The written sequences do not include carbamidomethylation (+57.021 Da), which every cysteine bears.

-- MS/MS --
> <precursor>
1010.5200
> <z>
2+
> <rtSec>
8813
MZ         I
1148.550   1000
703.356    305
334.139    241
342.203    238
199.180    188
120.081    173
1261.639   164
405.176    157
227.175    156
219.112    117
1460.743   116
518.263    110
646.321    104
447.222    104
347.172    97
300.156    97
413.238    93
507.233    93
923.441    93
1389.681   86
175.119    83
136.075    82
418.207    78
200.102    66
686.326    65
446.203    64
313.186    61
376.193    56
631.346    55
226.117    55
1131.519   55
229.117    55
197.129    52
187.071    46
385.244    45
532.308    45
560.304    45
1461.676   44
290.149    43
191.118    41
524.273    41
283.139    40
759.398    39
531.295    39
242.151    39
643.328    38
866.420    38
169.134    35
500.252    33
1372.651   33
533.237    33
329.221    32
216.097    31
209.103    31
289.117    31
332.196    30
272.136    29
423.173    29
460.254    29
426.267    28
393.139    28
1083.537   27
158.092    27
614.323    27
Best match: LIDAFAQLPQGYPVMSNR
Estimated probability: 99%
Runners-up: n/a
Mods: none
Calculated mass: 2019.0248 Da
Error: +0.3 ppm
Explained intensity: 86%
Bonds covered: 13 of 17
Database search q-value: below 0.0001
Fragment assignments:
- y10, 1148.55
- y6, 703.36
- int DAF, 334.14
- b3, 342.20
- a2, 199.18
- immonium F, 120.08
- y11, 1261.64
- int DAFA, 405.18
- b2, 227.18
- int AF, 219.11
- y13, 1460.74
- int IDAF, 447.22
- int FAQ, 347.17
- int IDA, 300.16
- b4, 413.24
- y4, 507.23
- y8, 923.44
- y12, 1389.68
- y1, 175.12
- immonium Y, 136.08
- int AFAQ, 418.21
- int AQ, 200.10
- y6-NH3, 686.33
- int PQGY, 446.20
- int AQL, 313.19
- y3, 376.19
- b6, 631.35
- int PQ, 226.12
- y10-NH3, 1131.52
- int ID, 229.12
- int PV, 197.13
- int DA, 187.07
- a4, 385.24
- b5, 560.30
- int AFA, 290.15
- int AF-CO, 191.12
- int PQG, 283.14
- b7, 759.40
- int QL, 242.15
- y7, 866.42
- int PV-CO, 169.13
- y12-NH3, 1372.65
- y2-NH3, 272.14
- int FAQL, 460.25
- y1-NH3, 158.09

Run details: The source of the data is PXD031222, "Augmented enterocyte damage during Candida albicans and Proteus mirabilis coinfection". Species in the dataset: Candida albicans and Proteus mirabilis HI4320. The protease here was trypsin. The mass spectrometer used for acquisition was Q Exactive HF.